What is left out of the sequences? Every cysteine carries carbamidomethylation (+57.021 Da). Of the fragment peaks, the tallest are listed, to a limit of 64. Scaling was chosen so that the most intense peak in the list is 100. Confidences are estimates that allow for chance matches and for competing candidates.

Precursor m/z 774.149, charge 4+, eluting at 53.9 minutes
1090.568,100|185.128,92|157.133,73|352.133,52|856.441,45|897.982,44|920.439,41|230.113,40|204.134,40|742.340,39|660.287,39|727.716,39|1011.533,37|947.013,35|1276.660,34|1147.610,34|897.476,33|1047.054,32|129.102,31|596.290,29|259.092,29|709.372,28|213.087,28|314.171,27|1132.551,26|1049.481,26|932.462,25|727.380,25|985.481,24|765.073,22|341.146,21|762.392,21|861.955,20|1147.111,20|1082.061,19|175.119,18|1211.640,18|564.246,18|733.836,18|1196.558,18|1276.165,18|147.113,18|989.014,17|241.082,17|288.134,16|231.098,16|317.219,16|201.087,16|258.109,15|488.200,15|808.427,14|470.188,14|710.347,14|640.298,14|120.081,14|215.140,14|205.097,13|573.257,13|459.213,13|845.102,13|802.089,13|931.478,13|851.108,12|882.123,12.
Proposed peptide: LAETQEEISAEVAAKAERVHELNEEIGK (near certain, 99%)
PTMs: none; Bonds covered: 16 of 27; Source protein: Putative RNA-binding protein Luc7-like 2 (LUC7L2, Q9Y383); Species: Homo sapiens; Precursor neutral mass: 3092.567 Da; Stretches of unproven order: L1-A2, T4-Q5, A14-K15, A16-H20, E21-E25
Peaks accounted for: 129.10 y(1)-H2O; 147.11 y(1); 157.13 a(2); 185.13 b(2); 201.09 AE internal; 204.13 y(2); 213.09 ET-H2O internal; 230.11 TQ internal; 231.10 ET internal; 241.08 EE-H2O internal; 258.11 QE internal; 259.09 EE internal; 314.17 b(3); 317.22 y(3); 488.20 ETQE internal; 727.38 y(20)+++; 727.72 y(20)+++ iso1; 762.39 y(13)++; 765.07 y(21)+++; 851.11 y(23)+++; 861.96 y(15)++; 897.48 y(16)++; 897.98 y(16)++ iso1; 931.48 y(8); 947.01 y(17)++; 1011.53 y(18)++; 1047.05 y(19)++; 1082.06 b(20)++; 1090.57 y(20)++; 1147.11 y(21)++; 1147.61 y(21)++ iso1; 1211.64 y(22)++; 1276.17 y(23)++; 1276.66 y(23)++ iso1

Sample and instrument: Organism: Homo sapiens. Experimental condition: clinical group: histologically normal; time: fetal; material: ovary; extract: basic reversed-phase peptide fractionation; method: basic reversed-phase fractionation, LTQ Orbitrap Elite; fraction: 04. The proteins had been digested by trypsin. The spectra were recorded with HCD fragmentation.